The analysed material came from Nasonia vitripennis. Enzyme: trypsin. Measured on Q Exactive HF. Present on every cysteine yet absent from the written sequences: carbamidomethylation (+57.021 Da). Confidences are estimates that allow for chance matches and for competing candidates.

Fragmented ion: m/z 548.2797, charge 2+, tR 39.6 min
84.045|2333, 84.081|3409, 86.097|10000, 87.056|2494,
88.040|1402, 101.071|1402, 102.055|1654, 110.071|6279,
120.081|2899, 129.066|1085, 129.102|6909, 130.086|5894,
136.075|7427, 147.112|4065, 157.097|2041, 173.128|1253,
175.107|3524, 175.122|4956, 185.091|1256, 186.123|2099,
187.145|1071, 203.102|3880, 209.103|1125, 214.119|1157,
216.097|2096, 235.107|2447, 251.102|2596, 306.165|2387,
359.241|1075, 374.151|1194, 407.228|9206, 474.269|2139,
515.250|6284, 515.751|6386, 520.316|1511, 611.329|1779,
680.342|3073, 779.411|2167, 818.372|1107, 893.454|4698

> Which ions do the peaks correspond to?
K-17 immonium = 84.081; L/I immonium = 86.097; N immonium = 87.056; y(1)-18 = 129.102; y(1)-17 = 130.086; Y immonium = 136.075; y(1) = 147.112; a(2) = 175.107; b(2)-18 = 185.091; internal-NV-28 = 186.123; b(2) = 203.102; internal-NV = 214.119; internal-TN = 216.097; internal-NVC = 374.151; y(3) = 407.228; y(4) = 520.316; y(5) = 680.342; y(6) = 779.411; y(7) = 893.454

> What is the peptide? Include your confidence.
TTNVCIPYK (prob. 0.99)

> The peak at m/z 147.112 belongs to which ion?
The peak at m/z 147.112 is y(1): the last residue (K), charge 1+.